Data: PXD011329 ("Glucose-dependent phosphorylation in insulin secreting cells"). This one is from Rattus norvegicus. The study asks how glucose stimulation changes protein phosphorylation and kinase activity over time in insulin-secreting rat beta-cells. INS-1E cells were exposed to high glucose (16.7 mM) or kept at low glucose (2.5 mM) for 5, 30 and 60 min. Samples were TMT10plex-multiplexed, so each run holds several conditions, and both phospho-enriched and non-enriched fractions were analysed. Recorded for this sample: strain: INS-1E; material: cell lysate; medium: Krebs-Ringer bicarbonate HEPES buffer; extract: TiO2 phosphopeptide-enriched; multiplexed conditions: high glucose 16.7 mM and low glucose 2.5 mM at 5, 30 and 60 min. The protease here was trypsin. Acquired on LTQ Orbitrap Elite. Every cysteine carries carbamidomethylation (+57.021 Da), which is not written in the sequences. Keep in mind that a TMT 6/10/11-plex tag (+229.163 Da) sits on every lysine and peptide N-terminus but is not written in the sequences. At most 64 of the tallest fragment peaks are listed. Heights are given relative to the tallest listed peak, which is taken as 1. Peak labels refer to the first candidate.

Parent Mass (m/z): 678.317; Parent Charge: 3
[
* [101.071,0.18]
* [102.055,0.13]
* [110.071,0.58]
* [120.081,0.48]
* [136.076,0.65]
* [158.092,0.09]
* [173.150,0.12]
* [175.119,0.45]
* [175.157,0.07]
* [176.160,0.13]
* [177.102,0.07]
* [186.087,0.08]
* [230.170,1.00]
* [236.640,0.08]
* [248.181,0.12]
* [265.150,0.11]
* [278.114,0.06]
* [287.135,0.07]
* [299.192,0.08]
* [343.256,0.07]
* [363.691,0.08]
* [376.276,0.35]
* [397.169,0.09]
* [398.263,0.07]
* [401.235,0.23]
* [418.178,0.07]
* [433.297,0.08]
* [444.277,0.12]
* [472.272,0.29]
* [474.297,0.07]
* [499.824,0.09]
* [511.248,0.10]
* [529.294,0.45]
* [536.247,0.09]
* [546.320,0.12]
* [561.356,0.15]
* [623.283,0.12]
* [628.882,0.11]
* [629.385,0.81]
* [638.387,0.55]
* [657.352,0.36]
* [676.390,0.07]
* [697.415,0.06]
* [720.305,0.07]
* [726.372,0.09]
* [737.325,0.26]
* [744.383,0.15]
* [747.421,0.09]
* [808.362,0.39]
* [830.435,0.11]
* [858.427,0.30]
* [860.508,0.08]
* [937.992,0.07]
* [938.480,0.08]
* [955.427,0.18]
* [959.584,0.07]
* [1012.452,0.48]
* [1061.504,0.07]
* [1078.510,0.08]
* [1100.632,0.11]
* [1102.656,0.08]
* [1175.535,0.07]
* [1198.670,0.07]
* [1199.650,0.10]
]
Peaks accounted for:
175.119  y1 +R
536.247  y4 +TME
623.283  y5 +S
737.325  y6 +N
808.362  y7 +A
955.427  y8 +F
1012.452  y9 +G
401.235  b2 +GN
472.272  b3 +A
529.294  b4 +G
657.352  b5 +Q
744.383  b6 +S
858.427  b7 +N
1078.510  b9 +YG
158.092  y1-NH3
287.135  y2-NH3
418.178  y3-NH3
720.305  y6-NH3
726.372  b6-H2O
444.277  a3
830.435  a7
186.087  NA internal
278.114  NY internal
101.071  immonium Q
102.055  immonium E
120.081  immonium F
136.076  immonium Y
230.170  whole tag
Proposed sequence: GNAGQSNYGFANSTMER
Confidence: 0.99
Modifications: only the fixed ones
Source protein: Fatty acid synthase (Fasn, P12785)
Residues: 2021-2037